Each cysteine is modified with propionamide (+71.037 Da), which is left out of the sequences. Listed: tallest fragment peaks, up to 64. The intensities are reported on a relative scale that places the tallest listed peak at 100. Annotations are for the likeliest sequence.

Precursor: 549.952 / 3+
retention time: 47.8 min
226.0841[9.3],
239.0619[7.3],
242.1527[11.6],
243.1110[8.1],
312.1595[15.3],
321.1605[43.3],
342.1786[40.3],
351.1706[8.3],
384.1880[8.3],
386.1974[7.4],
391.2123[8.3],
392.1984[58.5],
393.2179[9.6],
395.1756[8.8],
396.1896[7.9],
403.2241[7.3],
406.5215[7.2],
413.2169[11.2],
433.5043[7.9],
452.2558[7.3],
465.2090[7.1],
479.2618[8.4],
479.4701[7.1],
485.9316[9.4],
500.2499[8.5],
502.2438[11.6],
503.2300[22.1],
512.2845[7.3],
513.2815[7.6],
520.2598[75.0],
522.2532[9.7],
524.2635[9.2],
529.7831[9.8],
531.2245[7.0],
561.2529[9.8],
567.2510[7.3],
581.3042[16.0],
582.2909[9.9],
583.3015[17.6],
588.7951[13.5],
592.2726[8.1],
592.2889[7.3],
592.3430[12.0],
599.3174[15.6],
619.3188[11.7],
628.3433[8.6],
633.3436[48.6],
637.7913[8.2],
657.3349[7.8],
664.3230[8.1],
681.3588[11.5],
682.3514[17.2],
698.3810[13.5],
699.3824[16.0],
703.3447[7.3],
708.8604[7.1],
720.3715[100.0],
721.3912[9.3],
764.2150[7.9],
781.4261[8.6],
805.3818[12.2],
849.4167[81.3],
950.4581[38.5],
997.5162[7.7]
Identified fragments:
321.16  y2
392.20  y3
520.26  y4
633.34  y5
720.37  y6
849.42  y7
950.46  y8
342.18  b3
512.28  b5
599.32  b6
698.38  b7
502.24  y4-H2O
503.23  y4-NH3
703.34  y6-NH3
708.86  y13-H2O++
581.30  b6-H2O
582.29  b6-NH3
681.36  b7-NH3
781.43  b8-H2O
242.15  int(QI)
243.11  int(NQ)
413.22  int(NQIG)
Best candidate: VNQIGSVTESLQACK
Reliability: likely
Alternatives: VNQIGSVTESIQACK - unlikely
Precursor neutral mass: 1646.834 Da

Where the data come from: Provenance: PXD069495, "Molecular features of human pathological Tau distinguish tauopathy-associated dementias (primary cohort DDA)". Organism of origin: Homo sapiens. Sample conditions: material: cerebral cortex; clinical group: Alzheimer disease; extract: sarkosyl-insoluble fraction. The proteins were cleaved with trypsin. Instrument for these spectra: timsTOF Pro.